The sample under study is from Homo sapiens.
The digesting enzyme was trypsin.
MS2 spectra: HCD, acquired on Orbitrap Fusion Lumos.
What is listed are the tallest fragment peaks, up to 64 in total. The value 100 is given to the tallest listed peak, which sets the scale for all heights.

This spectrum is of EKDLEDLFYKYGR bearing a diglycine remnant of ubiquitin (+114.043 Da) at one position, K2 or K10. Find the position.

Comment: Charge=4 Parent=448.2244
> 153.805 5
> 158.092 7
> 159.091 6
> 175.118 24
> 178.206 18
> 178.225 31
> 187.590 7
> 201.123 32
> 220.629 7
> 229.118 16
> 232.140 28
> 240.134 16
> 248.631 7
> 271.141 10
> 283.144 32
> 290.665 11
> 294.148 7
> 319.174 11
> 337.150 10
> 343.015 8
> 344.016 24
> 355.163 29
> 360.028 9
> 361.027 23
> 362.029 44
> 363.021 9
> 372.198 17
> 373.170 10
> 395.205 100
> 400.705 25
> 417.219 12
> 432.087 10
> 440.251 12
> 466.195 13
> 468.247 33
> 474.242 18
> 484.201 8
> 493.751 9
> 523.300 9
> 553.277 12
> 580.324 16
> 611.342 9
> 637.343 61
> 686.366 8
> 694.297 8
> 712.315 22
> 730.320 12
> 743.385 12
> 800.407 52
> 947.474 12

The modification sits at K10, so the peptide is EKDLEDLFYK(+114.04)YGR. There is a fit between y5(2+) at 400.705, y4 at 637.343 and y5 at 800.407 and K10, and none between y5(2+) at 400.705, y4 at 637.343 and y5 at 800.407 and K2.

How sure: almost certain, 99%
Matched peaks: y1-17 (158.092), y1 (175.118), internal-DL-28 (201.123), internal-DL (229.118), y2 (232.140), b2-18 (240.134), y4(2+) (319.174), b3-18 (355.163), b3 (373.170), y3 (395.205), y5(2+) (400.705), b4-18 (468.247), y6(2+) (474.242), internal-FYK(+114.04) (553.277), y4 (637.343), b6-18 (712.315), b6 (730.320), y5 (800.407), y6 (947.474)